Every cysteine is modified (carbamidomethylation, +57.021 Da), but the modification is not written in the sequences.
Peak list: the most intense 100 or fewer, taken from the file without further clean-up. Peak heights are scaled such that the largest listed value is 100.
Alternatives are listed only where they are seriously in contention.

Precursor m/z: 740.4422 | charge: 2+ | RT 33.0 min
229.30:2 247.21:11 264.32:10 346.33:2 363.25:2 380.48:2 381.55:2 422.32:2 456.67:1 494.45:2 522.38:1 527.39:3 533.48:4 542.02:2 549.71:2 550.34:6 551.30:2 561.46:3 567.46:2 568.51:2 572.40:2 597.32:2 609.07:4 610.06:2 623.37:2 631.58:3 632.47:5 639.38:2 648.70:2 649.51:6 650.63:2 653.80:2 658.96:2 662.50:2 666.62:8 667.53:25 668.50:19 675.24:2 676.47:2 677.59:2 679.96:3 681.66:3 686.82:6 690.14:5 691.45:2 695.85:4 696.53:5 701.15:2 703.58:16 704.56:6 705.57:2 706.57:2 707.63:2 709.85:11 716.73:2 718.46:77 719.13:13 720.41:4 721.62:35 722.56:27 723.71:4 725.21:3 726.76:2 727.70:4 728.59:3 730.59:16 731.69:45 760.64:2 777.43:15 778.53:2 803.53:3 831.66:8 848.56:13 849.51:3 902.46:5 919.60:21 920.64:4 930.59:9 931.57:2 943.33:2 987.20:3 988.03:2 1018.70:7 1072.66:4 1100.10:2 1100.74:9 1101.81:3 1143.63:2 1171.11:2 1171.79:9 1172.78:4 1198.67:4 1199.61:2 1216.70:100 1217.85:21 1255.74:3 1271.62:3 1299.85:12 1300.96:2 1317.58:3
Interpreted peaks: y5 550.34, y6 +V 649.51, y8 +GA 777.43, y9 +A 848.56, y10 +A 919.60, y11 +V 1018.70, y13 +PT 1216.70, y13^2 609.07, y14^2 +R[Label:13C(6)] 690.14, b2 +TR[Label:13C(6)] 264.32, b5 +PTV 561.46, b7 +AA 703.58, b10 +GAV 930.59, b12 +GL 1100.74, b13 +A 1171.79, b14 +Q 1299.85, b2-NH3 247.21, a9 803.53, parent-H2O^2 731.69, y5 13C 551.30, y6 13C 650.63, b7 13C 704.56, y8 13C 778.53, y9 13C 849.51, y10 13C 920.64, b10 13C 931.57, b13 13C 1172.78, y13 13C 1217.85, b14 13C 1300.96
What it could be:
1) TR[Label:13C(6)]PTVAAGAVGLAQR[Label:13C(6)], probability 99%
Elemental formula: C50[13C]12H110N22O19
Bond coverage: 11 of 14
Source protein: Medium-chain specific acyl-CoA dehydrogenase, mitochondrial (Acadm, P45952)
Species: Mus musculus
Measured neutral mass: 1478.870 Da

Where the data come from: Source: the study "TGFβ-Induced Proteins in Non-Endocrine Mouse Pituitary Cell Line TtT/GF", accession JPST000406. Sample species: Mus musculus. Conditions of this sample: strain: TtT/GF; material: cultured cells; silac mix: vehicle (light) and TGFβ (heavy); fraction: fraction 24. Protein digestion was performed with trypsin. MS instrument: LTQ Orbitrap. Fragment masses are of low resolution, good to about 0.5 m/z.